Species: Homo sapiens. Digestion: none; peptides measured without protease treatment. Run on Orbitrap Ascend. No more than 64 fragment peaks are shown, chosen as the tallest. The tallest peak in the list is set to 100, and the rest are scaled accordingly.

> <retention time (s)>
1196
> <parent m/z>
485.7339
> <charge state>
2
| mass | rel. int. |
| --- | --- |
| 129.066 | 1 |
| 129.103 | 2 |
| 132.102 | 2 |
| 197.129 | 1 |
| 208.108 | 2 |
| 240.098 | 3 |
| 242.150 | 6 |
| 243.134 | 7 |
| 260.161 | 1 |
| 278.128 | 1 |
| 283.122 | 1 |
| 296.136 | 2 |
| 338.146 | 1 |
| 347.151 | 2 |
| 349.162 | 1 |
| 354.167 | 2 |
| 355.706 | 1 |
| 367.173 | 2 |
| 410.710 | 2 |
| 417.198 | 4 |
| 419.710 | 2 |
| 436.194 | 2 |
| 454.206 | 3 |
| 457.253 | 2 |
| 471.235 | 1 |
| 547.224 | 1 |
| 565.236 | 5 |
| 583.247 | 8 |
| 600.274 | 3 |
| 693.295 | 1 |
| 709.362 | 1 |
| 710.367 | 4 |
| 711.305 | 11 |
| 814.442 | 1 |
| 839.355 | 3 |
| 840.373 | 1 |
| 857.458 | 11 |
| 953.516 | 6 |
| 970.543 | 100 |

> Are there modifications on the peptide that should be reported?
No.

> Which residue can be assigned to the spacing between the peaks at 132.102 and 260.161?
Gap of 128.059 observed, consistent with residue mass 128.059 for glutamine (Q).

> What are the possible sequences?
  AHSASEQQL (0.99)

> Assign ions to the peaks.
y1 = 132.102, y2-H2O = 242.150, y2-NH3 = 243.134, y2 = 260.161, b3-H2O = 278.128, b6-H2O^2 = 283.122, b3 = 296.136, b7-H2O^2 = 347.151, b4-H2O = 349.162, b4 = 367.173, b5-H2O = 436.194, b5 = 454.206, b6-H2O = 565.236, b6 = 583.247, b7-H2O = 693.295, b7 = 711.305

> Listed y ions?
y1 and y2.

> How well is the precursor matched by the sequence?
Calculated m/z 485.7331 implies an error of +1.7 ppm.

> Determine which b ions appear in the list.
b3, b4, b5, b6 and b7.

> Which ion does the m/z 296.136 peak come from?
The peak at m/z 296.136 belongs to b3, i.e. the first 3 residues (AHS), charge 1+.